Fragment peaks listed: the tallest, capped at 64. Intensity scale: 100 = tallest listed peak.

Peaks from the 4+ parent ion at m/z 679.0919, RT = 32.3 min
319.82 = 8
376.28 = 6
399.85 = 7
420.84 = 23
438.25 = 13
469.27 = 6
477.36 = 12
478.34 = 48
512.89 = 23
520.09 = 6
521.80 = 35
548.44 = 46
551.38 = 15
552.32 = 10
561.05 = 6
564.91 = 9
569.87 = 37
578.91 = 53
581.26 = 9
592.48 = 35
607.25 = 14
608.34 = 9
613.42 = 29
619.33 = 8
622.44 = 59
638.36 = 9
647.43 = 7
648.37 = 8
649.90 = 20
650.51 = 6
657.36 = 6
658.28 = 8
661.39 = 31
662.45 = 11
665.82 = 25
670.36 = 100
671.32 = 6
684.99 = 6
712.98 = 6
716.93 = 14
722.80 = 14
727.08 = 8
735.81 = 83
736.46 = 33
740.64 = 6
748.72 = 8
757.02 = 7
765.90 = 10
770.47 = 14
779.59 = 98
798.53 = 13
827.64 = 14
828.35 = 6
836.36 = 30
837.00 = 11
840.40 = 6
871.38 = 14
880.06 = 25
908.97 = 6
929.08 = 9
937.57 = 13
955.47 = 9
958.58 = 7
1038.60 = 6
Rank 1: (+229.16)-AHLSSDDSNSN(+0.98)GDSAQVHIATK(+229.16) - 0.90
Chemical formula: C106[13C]8H183N31[15N]2O43 | Intensity explained: 61% | Bond coverage: 16 of 21 | Protein match: A-kinase anchor protein 11 (AKAP11, Q9UKA4) | Location: 803-824 | Protein's organism: Homo sapiens | Measured neutral mass: 2712.338 Da
Ions assigned: 319.82 [b4++], 376.28 [y1], 399.85 [y5++], 420.84 [b6++], 438.25 [b2], 477.36 [y2], 478.34 [b7++], 520.09 [y13+++], 521.80 [b8++], 548.44 [y3], 551.38 [b3], 578.91 [b9++], 592.48 [y9++], 622.44 [b10++], 638.36 [b4], 649.90 [y10++], 661.39 [y4], 662.45 [y4 M+1], 722.80 [b19+++], 727.08 [y12-H2O++], 735.81 [y12++], 757.02 [b13-H2O++], 765.90 [b13++], 779.59 [y13++], 798.53 [y5], 827.64 [y14-H2O++], 840.40 [b6], 880.06 [y15++], 908.97 [b16++], 937.57 [y16++ or b7-H2O], 955.47 [b7], 958.58 [b17++], 1038.60 [y18++]

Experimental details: The sample originates from Homo sapiens. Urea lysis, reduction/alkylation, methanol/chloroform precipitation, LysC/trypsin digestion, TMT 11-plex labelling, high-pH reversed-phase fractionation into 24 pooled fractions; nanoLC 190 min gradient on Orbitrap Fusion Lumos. Experimental condition: run type: fraction series; strain: Jurkat; material: cells; health: T-cell acute lymphoblastic leukemia cell line; time: 4 hours; tmt channels: vehicle (DMSO) x3, ALV1 1 µM, ALV2 1 µM; fraction: 7. The digest was prepared with trypsin. Mass spectrometer Orbitrap Fusion Lumos, fragmentation CID. Fragment m/z values are accurate only to about 0.5.